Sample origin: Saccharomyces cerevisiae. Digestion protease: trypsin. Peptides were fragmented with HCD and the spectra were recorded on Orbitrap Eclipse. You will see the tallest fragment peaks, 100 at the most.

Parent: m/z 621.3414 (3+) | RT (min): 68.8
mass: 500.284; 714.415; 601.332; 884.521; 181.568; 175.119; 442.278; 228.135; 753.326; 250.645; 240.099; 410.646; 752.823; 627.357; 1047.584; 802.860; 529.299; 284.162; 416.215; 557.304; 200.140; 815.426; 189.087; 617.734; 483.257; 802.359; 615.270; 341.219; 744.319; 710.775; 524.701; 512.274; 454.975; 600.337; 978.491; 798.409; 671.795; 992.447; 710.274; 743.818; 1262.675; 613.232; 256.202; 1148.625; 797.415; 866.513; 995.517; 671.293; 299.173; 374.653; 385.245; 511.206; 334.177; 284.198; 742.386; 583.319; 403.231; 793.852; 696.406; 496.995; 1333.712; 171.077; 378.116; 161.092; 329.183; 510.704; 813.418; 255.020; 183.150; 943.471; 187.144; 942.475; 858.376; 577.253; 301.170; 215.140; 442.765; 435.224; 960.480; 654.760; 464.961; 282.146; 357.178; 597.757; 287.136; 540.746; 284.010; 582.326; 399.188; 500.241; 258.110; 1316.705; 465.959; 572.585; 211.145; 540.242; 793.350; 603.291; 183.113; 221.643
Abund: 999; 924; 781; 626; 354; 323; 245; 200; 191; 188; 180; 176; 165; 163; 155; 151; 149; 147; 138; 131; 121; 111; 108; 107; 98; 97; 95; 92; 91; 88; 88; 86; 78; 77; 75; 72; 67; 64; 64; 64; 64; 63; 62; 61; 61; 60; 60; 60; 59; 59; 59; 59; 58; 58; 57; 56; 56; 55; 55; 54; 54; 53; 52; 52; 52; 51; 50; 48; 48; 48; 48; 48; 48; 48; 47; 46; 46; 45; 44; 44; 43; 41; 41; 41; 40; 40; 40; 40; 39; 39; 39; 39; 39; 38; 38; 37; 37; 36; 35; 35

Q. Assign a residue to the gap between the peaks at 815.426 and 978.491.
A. Subtraction gives 163.065, which matches the residue mass of tyrosine (Y) (163.063).

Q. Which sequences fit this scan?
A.
- STLNIANTYK[Acetyl]LTPLDR, probability 99%

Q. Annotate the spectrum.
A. y1 at 175.119, y3 at 403.231, y4 at 500.284, y4²⁺ at 250.645, y5 at 601.332, y5²⁺ at 301.170, y6 at 714.415, y7 at 884.521, y7²⁺ at 442.765, y8 at 1047.584, y9 at 1148.625, y10 at 1262.675, y11 at 1333.712, b2 at 189.087, b4 at 416.215, b5 at 529.299, b6 at 600.337, b8 at 815.426, b9 at 978.491, y4-NH3 at 483.257, y6-H2O at 696.406, y7-H2O at 866.513, b2-H2O at 171.077, b3-H2O at 284.162, b4-NH3 at 399.188, b5-NH3 at 512.274, b6-H2O at 582.326, b8-H2O at 797.415, b9-H2O at 960.480, a2 at 161.092, int. PL-CO at 183.150, int. TL-CO at 187.144, int. LN-CO at 200.140, int. PL at 211.145, int. TL at 215.140, int. LN at 228.135, int. K[Acetyl]L-CO at 256.202, int. K[Acetyl]L at 284.198, int. ANT at 287.136, int. NIA at 299.173, int. TLN at 329.183, int. YK[Acetyl] at 334.177, int. LNI at 341.219, int. K[Acetyl]LT at 385.245, int. TYK[Acetyl] at 435.224

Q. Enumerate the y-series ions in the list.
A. y1, y3, y4, y5, y6, y7, y8, y9, y10 and y11.